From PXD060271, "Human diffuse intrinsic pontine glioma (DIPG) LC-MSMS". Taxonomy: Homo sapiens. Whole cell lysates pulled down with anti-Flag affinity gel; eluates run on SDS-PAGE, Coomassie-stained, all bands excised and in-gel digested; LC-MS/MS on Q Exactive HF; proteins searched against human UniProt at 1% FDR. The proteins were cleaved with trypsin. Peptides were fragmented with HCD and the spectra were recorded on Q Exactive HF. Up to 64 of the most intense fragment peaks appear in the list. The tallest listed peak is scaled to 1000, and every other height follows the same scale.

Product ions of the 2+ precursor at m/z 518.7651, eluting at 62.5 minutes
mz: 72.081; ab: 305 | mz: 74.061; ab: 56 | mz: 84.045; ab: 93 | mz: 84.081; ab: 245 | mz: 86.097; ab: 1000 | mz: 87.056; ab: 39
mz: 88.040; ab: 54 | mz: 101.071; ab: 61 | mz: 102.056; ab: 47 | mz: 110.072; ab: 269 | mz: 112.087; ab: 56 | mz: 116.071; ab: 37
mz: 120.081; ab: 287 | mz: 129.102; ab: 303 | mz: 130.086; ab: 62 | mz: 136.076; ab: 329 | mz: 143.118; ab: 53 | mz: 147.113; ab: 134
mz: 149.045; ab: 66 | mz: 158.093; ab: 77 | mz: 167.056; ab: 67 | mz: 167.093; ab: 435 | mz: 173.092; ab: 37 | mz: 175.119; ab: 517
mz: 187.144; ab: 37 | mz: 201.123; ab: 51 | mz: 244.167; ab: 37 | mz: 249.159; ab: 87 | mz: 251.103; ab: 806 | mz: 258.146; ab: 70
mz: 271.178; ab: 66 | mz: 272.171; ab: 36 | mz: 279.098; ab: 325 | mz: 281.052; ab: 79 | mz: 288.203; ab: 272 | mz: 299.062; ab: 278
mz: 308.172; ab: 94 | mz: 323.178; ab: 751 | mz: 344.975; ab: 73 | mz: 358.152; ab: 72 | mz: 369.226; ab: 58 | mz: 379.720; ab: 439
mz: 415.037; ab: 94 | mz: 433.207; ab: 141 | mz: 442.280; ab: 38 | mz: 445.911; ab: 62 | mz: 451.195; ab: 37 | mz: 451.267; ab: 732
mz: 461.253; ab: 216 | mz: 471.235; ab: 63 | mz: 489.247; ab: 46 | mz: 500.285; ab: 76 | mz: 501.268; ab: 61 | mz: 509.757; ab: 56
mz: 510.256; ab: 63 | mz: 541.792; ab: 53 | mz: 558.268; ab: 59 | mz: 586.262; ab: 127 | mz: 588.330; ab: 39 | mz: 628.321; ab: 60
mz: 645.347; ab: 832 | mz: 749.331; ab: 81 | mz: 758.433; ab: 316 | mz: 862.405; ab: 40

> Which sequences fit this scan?
DYLH[Carbamidomethyl]YIR
Chance of being right: 0.90

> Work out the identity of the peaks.
Imm-L/I at 86.097; a(1) at 88.040; Imm-H at 110.072; Imm-R-NH3 at 112.087; Imm-Y at 136.076; y(1)-NH3 at 158.093; y(1) at 175.119; a(2) at 251.103; y(2)-NH3 at 271.178; b(2) at 279.098; y(2) at 288.203; int(LH[Carbamidomethyl]) at 308.172; y(4)++ at 323.178; int(H[Carbamidomethyl]Y) at 358.152; y(5)++ at 379.720; y(3) at 451.267; y(6)++ at 461.253; int(YLH[Carbamidomethyl]) at 471.235; precursor-H2O++ at 509.757; precursor-NH3++ at 510.256; a(4) at 558.268; b(4) at 586.262; y(4)-NH3 at 628.321; y(4) at 645.347; b(5) at 749.331; y(5) at 758.433; b(6) at 862.405